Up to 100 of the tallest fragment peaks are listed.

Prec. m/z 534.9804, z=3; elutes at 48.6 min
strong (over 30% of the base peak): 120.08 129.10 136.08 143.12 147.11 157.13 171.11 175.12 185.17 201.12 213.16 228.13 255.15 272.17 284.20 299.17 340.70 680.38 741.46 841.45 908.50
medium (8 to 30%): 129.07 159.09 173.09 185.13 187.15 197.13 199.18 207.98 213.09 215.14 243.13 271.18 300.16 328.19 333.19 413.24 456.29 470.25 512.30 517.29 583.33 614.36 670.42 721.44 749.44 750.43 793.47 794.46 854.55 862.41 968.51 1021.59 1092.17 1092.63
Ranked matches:
  AGVAVIAIDLPIHGTR (99%)
Elemental formula: C72H123N21O20
Mass error: -3.7 ppm
Share of listed intensity explained: 32%
Bond coverage: 12 of 15
Neutral mass: 1601.919 Da
Order taken from the database: A1-G2, V5-I6, G14-T15
Assignments: b2 (129.07) | y1 (175.12) | b3 (228.13) | a4 (271.18) | internal AVI (284.20) | b4 (299.17) | internal AID (300.16) | y3 (333.19) | y6++ (340.70) | internal IAID (413.24) | y4 (470.25) | y5 (583.33) | y6 (680.38) | y7 (793.47) | y8 (908.50) | y9 (1021.59) | y10 (1092.63)

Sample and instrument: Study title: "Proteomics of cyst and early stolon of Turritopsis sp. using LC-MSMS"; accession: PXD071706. Protein cleavage by trypsin. Acquisition details: instrument LTQ Orbitrap, fragmentation HCD.